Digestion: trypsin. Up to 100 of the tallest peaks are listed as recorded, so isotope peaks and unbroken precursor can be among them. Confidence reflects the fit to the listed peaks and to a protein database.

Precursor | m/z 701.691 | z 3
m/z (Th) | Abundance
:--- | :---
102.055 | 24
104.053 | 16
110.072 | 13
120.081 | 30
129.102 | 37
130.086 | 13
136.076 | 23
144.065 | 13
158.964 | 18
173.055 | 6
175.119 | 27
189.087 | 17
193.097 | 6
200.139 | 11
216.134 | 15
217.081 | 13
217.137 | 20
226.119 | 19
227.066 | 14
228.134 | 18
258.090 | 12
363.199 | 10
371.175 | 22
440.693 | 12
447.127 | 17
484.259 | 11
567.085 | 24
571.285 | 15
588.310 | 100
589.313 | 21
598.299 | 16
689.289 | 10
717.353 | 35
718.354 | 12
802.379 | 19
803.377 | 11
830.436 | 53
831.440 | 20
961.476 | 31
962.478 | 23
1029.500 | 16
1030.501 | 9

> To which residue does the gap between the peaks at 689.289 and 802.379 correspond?
Observed 113.090, residue mass 113.084, matched to leucine or isoleucine (L/I).

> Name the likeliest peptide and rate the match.
#1 DTSKPC(+57.02)LINIMIEPQSTR [99%]

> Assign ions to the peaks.
588.310: y5+
830.436: y7+
717.353: y6+
961.476: y8+
175.119: y1+
102.055: E immonium
962.478: y8+ M+1
371.175: internal PC(+57.02)L
589.313: y5+ M+1
831.440: y7+ M+1
226.119: internal PQ
802.379: b7+
228.134: internal IN
189.087: a2+
104.053: M immonium
598.299: internal PC(+57.02)LIN
1029.500: b9+
571.285: y5-NH3+
216.134: internal SK
217.081: b2+
258.090: internal PC(+57.02)
718.354: y6+ M+1
484.259: internal PC(+57.02)LI
200.139: internal IN-CO
803.377: b7+ M+1
689.289: b6+
363.199: y3+
1030.501: b9+ M+1

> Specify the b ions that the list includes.
b2, b6, b7 and b9.